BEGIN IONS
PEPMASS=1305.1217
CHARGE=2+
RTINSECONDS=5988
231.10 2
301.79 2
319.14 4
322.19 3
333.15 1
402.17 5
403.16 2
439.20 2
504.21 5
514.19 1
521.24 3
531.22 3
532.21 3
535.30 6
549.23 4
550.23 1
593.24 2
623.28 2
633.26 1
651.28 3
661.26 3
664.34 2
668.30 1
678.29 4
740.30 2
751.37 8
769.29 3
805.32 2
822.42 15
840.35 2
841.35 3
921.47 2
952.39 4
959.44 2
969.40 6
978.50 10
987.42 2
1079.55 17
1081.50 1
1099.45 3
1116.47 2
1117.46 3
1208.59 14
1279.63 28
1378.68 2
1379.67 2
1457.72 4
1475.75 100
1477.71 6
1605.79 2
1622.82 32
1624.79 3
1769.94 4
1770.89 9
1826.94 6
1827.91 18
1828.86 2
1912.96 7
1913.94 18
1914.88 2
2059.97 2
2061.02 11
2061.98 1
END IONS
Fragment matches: 322.19: y2, 535.30: y4, 664.34: y5, 751.37: y6, 822.42: y7, 921.47: y8, 978.50: y9, 1079.55: y10, 1208.59: y11, 1279.63: y12, 1378.68: y13, 1475.75: y14, 1622.82: y15, 1826.94: y17, 1913.94: y18, 2061.02: y19, 231.10: b2, 402.17: b4, 549.23: b5, 840.35: b8, 987.42: b9, 1457.72: y14-H2O, 1605.79: y15-NH3, 531.22: b5-H2O, 532.21: b5-NH3, 678.29: b6-H2O, 969.40: b9-H2O, 1116.47: b10-H2O, 1117.46: b10-NH3, 521.24: a5, 319.14: internal NGF, 439.20: internal GFFS
ID: TENGFFSGFFPVAETGVASENVFR 99%
Elemental formula: C120H169N29O37 | Theoretical neutral mass: 2608.2234 Da | Bond coverage: 19 of 23 | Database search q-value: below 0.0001 | Protein match: Phytocyanin domain-containing protein (SMACR_01105, A0A8S8ZU43) | Protein positions: 72-95 | Neutral mass: 2608.229 Da | Residues whose order the peaks leave open: T1-E2, N3-G4, N21-V22, F23-R24

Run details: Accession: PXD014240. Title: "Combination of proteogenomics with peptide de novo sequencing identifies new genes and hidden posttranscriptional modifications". organism=Sordaria macrospora. Conditions of this sample: strain: R19027 (wild type); genotype: wild type; genome: PRJNA391581; material: mycelium; time: 7 days; medium: BMM liquid medium; method: trypsin digestion, pH 8. Protein cleavage by trypsin.